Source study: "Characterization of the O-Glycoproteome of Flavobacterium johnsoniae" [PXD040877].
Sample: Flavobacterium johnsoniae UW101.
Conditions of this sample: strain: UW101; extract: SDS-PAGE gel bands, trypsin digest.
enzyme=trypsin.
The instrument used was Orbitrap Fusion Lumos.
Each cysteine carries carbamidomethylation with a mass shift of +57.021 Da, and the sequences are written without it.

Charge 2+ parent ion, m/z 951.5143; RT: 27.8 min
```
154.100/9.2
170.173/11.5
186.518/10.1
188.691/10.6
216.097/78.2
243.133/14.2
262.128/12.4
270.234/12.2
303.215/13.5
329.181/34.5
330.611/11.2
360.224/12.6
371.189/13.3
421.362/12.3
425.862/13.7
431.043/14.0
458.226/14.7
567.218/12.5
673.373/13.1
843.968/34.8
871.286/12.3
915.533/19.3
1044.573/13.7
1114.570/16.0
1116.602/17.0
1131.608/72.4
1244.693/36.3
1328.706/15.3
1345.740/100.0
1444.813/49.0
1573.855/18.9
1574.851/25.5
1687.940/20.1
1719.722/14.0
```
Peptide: SQLEVTLSEQNIKERK
Certainty: 0.99
Chemical formula: C80H140N24O29 | Error: -4.1 ppm | Intensity explained: 74% | Bonds covered: 9 of 15 | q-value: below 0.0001 | Protein: Outer membrane efflux protein (Fjoh_1353, A5FK84) | Residues: 56-71 | Protein's organism: Flavobacterium johnsoniae | Stretches of unproven order: S1-Q2, Q10-E14, R15-K16
Annotated peaks: 216.10 b2+ | 243.13 internal LE | 303.22 y2+ | 329.18 b3+ | 371.19 internal QLE | 458.23 b4+ | 673.37 y11++ | 843.97 y14++ | 915.53 y7+ | 1044.57 y8+ | 1114.57 y9-NH3+ | 1131.61 y9+ | 1244.69 y10+ | 1328.71 y11-NH3+ | 1345.74 y11+ | 1444.81 y12+ | 1573.86 y13+ | 1574.85 y13+ 13C